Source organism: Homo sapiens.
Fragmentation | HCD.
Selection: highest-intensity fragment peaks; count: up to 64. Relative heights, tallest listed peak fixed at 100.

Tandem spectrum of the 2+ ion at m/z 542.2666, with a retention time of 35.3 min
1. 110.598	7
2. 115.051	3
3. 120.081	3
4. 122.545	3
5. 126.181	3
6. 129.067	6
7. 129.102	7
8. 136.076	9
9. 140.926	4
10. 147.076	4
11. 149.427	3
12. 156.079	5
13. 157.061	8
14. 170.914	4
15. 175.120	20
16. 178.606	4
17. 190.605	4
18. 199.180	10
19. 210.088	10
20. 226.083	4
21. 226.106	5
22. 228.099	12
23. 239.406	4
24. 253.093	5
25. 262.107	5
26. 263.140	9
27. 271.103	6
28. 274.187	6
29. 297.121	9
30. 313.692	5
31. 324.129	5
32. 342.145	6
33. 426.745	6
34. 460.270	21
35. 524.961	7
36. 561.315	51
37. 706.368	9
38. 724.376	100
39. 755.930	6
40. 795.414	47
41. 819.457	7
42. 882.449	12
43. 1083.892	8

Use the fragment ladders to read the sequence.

The precursor sits at m/z 542.2666 with charge 2+, so the neutral mass is 1082.519 Da.

Start at 19.018 (water plus a proton) and follow the y series from the C-terminus:
y1 175.120: +156.102 = R
y2 274.187: +99.067 = V
y3 460.270: +186.083 = W
y4 561.315: +101.045 = T
y5 724.376: +163.061 = Y
y6 795.414: +71.038 = A
y7 882.449: +87.035 = S
From the last y ion to the intact peptide (MH+): 201.08 = perhaps N + S (order unknown)

Putting the steps together: <201.08>SAYTWVR. This is not a full sequence.

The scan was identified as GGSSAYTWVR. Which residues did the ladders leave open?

201.08 Da is GGS, whose residues add up to 201.075.
The whole peptide comes to 1082.515 Da, against 1082.519 measured.

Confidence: 99%
Peak identities: 724.38 [y5], 561.32 [y4], 795.41 [y6], 460.27 [y3], 175.12 [y1], 882.45 [y7], 706.37 [y5-H2O], 136.08 [Y immonium], 342.15 [b5-H2O], 274.19 [y2], 271.10 [b4-H2O], 115.05 [b2]